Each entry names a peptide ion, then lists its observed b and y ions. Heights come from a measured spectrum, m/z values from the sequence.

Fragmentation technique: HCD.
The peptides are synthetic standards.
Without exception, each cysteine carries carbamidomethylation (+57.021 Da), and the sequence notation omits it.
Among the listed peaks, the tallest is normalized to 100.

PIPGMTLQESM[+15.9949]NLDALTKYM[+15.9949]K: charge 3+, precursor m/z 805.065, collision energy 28
> 1102.026 100 y19^2,
> 211.144 50 b2,
> 985.502 15 y8,
> 686.354 13 y5,
> 870.475 11 y7,
> 457.212 10 y3,
> 959.468 8 y16^2,
> 1053.499 8 y18^2,
> 799.438 8 y6,
> 788.373 6 y13^2,
> 1054.524 5 b10,
> 585.307 5 y4,
> 852.403 5 y14^2,
> 908.945 5 y15^2,
> 723.852 5 y12^2,
> 435.741 5 y7^2,
> 294.148 4 y2,
> 147.113 4 y1,
> 1024.989 4 y17^2,
> 967.492 3 b9,
> 493.255 3 y8^2,
> 1212.629 3 y10,
> 496.259 3 b5,
> 1098.586 3 y9,
> 1446.697 2 y12,
> 1158.568 2 y20^2,
> 1575.739 2 y13,
> 597.307 2 b6,
> 606.818 2 y10^2

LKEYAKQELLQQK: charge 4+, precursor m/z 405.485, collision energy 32
> 516.314 100 y4,
> 147.113 59 y1,
> 495.766 51 b8^2,
> 242.186 43 b2,
> 403.230 41 y3,
> 275.171 39 y2,
> 605.329 27 b5,
> 371.229 25 b3,
> 733.424 19 b6,
> 990.525 18 b8,
> 431.245 18 b7^2,
> 552.308 16 b9^2,
> 534.292 13 b4,
> 258.661 9 y4^2,
> 367.216 6 b6^2,
> 861.483 5 b7,
> 629.398 5 y5,
> 303.168 4 b5^2,
> 758.441 3 y6,
> 886.499 3 y7,
> 330.847 2 b8^3

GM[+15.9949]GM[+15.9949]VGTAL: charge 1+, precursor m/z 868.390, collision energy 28
> 409.121 100 b4,
> 508.189 95 b5,
> 737.296 56 b8,
> 666.259 37 b7,
> 460.277 36 y5,
> 262.086 33 b3,
> 664.333 24 y7,
> 205.064 20 b2,
> 565.211 17 b6,
> 361.208 10 y4

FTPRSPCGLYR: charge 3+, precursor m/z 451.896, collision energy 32
> 553.282 100 y9^2,
> 508.288 6 y4,
> 603.806 6 y10^2,
> 852.403 5 y7,
> 175.119 5 y1,
> 249.123 4 b2,
> 765.371 4 y6,
> 504.756 3 y8^2,
> 338.182 3 y2,
> 451.266 2 y3,
> 668.318 2 y5,
> 383.189 1 y6^2,
> 426.705 1 y7^2,
> 334.663 1 y5^2

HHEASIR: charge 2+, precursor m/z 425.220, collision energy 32
> 575.315 100 y5,
> 356.690 77 y6^2,
> 712.374 66 y6,
> 446.272 38 y4,
> 275.125 32 b2,
> 175.119 25 y1,
> 375.235 3 y3,
> 288.203 2 y2

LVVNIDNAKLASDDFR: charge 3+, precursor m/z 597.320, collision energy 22
> 789.400 100 y14^2,
> 739.865 25 y13^2,
> 213.160 19 b2,
> 626.302 8 y11^2,
> 838.934 7 y15^2,
> 682.844 7 y12^2,
> 322.187 4 y2,
> 312.228 2 b3,
> 639.273 2 y5,
> 568.788 2 y10^2,
> 710.310 1 y6,
> 734.886 1 b14^2,
> 823.394 1 y7,
> 539.355 1 b5,
> 540.824 1 b10^2,
> 426.271 1 b4,
> 576.343 1 b11^2,
> 552.241 1 y4,
> 654.382 1 b6,
> 437.214 1 y3,
> 476.248 1 y8^2

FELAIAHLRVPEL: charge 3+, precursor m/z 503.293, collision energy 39
> 934.547 100 y8,
> 726.451 78 y6,
> 863.510 71 y7,
> 432.259 62 y7^2,
> 277.118 54 b2,
> 613.367 45 y5,
> 358.197 42 y3,
> 467.777 28 y8^2,
> 1047.631 24 y9,
> 132.102 22 y1,
> 1118.668 19 y10,
> 559.838 18 y10^2,
> 524.319 11 y9^2,
> 616.380 8 y11^2,
> 390.202 7 b3,
> 457.266 5 y4,
> 261.145 4 y2,
> 526.306 1 b9^2,
> 680.901 1 y12^2

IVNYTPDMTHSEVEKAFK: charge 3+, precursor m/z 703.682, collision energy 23
> 948.943 100 y16^2,
> 759.867 37 y13^2,
> 810.390 30 y14^2,
> 891.922 21 y15^2,
> 213.160 19 b2,
> 998.478 10 y17^2,
> 327.203 8 b3,
> 490.266 2 b4,
> 591.314 2 b5,
> 147.113 2 y1,
> 1518.726 2 y13,
> 937.499 1 y8,
> 653.827 1 y11^2,
> 850.467 1 y7

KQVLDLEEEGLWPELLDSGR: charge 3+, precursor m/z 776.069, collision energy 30
> 886.463 100 y8,
> 443.735 40 y8^2,
> 1254.658 27 b11,
> 1141.573 19 b10,
> 660.367 16 y6,
> 1072.542 14 y9,
> 319.172 13 y3,
> 547.283 13 y5,
> 789.410 10 y7,
> 536.775 9 y9^2,
> 434.199 8 y4,
> 720.872 7 b12^2,
> 1440.737 6 b12,
> 826.467 6 b7,
> 697.424 6 b6,
> 955.509 4 b8,
> 571.290 3 b10^2,
> 584.340 3 b5,
> 1084.552 3 b9,
> 175.119 2 y1,
> 356.229 2 b3,
> 469.313 2 b4,
> 1242.648 2 y11,
> 1185.626 2 y10,
> 686.349 2 y12^2,
> 769.398 1 b13^2,
> 232.140 1 y2

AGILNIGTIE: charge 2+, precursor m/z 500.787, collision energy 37
> 148.060 100 y1,
> 261.145 33 y2,
> 242.150 33 b3,
> 469.277 15 b5,
> 582.361 10 b6,
> 355.234 9 b4,
> 740.430 3 b8,
> 129.066 2 b2

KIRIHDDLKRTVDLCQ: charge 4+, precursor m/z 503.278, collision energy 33
> 530.974 100 b13^3,
> 568.669 89 b14^3,
> 147.076 82 y1,
> 795.957 50 b13^2,
> 852.499 26 b14^2,
> 622.012 21 b15^3,
> 439.746 21 b7^2,
> 382.232 11 b6^2,
> 878.484 10 b7,
> 307.107 9 y2,
> 324.719 9 b5^2,
> 763.457 7 b6,
> 496.288 6 b8^2,
> 446.221 4 y7^2,
> 891.435 4 y7,
> 560.335 3 b9^2,
> 738.444 3 b12^2,
> 492.632 3 b12^3,
> 590.309 2 y14^3,
> 242.186 2 b2,
> 398.287 2 b3